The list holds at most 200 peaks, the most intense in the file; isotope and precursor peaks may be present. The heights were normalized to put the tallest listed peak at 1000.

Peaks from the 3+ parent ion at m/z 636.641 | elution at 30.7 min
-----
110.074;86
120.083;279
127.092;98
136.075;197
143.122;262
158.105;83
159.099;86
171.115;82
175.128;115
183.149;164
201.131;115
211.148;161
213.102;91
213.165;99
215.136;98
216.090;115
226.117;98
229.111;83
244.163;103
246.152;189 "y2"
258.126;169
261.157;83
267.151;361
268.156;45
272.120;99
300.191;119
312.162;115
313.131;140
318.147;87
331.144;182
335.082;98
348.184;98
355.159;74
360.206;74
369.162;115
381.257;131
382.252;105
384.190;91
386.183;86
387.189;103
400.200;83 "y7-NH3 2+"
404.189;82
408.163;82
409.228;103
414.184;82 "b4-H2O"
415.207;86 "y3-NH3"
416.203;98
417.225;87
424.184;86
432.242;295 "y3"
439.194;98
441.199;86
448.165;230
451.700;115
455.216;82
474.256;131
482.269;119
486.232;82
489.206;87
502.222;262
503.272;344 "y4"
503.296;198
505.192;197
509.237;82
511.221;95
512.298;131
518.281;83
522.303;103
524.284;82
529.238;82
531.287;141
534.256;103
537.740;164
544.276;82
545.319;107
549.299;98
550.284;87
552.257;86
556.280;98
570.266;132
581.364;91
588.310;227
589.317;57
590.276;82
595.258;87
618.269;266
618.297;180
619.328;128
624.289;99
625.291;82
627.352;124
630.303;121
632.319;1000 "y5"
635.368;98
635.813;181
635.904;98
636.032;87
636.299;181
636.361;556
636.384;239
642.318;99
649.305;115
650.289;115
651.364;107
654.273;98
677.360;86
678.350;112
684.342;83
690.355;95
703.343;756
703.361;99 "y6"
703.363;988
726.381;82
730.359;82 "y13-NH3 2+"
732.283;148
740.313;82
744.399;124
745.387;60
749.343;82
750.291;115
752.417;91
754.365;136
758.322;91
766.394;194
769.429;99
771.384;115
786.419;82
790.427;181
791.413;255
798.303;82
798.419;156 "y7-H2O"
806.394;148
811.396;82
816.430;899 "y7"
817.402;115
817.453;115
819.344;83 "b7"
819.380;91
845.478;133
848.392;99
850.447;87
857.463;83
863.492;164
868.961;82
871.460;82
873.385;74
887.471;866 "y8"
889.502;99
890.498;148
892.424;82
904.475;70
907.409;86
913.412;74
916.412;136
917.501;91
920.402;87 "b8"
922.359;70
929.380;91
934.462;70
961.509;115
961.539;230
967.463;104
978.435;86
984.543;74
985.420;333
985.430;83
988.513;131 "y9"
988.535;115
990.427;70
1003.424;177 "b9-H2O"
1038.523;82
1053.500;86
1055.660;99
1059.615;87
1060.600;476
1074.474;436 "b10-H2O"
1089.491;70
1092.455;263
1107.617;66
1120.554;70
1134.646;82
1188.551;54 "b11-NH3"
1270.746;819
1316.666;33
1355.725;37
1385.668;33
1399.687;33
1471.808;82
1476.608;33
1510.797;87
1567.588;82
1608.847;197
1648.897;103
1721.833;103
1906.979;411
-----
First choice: ALC[+57.0215]SIC[+57.0215]NTTAIAEAWAR, high
Modified residues: carbamidomethylation on C3 and carbamidomethylation on C6
Theoretical neutral mass: 1906.9030 Da
Bonds covered: 9 of 16
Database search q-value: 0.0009
Neutral mass: 1906.901 Da

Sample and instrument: The sample was sourced from Taenia hydatigena. Digested with trypsin. The peptides were measured on TripleTOF 5600.